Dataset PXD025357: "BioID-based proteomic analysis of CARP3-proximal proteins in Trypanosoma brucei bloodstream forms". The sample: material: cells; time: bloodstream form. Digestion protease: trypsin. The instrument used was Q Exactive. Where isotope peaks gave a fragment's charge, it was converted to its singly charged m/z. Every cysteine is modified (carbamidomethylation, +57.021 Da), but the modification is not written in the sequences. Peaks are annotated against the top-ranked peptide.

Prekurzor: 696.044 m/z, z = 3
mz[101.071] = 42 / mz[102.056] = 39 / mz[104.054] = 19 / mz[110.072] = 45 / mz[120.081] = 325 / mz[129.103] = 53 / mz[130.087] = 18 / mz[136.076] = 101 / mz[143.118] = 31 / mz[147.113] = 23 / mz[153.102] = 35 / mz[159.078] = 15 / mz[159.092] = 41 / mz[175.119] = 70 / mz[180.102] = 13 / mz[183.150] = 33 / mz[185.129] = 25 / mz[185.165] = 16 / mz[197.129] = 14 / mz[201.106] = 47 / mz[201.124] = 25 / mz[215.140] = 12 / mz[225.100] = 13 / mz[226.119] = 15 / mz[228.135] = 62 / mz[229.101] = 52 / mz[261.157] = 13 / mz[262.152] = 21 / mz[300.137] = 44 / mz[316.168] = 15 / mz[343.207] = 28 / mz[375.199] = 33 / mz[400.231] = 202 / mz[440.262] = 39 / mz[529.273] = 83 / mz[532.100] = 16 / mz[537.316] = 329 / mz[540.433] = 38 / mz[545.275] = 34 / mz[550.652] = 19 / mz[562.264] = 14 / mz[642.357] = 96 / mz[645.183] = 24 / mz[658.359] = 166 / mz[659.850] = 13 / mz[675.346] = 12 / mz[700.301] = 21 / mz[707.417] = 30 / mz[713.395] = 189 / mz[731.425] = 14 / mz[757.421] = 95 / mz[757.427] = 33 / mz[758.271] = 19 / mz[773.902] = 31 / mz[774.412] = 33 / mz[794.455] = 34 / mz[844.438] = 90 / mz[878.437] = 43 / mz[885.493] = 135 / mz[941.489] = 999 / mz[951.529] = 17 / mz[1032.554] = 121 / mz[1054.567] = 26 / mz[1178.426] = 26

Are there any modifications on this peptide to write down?
No.

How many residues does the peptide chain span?
It has 19 residues.

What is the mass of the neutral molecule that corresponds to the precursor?
Neutral mass = 3 × (m/z − 1.00728) = 2085.110 Da.

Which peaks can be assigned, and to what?
101.071 (imm(Q)) | 102.056 (imm(E)) | 104.054 (imm(M)) | 120.081 (imm(F)) | 175.119 (y1+) | 185.129 (int(AI)) | 201.106 (int(PM-CO)) | 226.119 (b2-H2O+) | 228.135 (int(VQ)) | 229.101 (int(PM)) | 300.137 (int(PMA)) | 316.168 (int(MAI)) | 343.207 (y3+) | 400.231 (y4+) | 529.273 (y5+) | 545.275 (b5+) | 642.357 (y6+) | 658.359 (b6+) | 713.395 (y7+) | 757.427 (b7+) | 844.438 (y8+) | 885.493 (b8+) | 941.489 (y9+) | 1032.554 (b9+) | 1054.567 (y10+)

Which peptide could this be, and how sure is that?
DKVMAIVQFLPMALEGPAR
How sure: very high

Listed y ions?
y1, y3, y4, y5, y6, y7, y8, y9 and y10.

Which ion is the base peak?
m/z 941.489 = y9+; the last 9 residues (PMALEGPAR), charge 1+.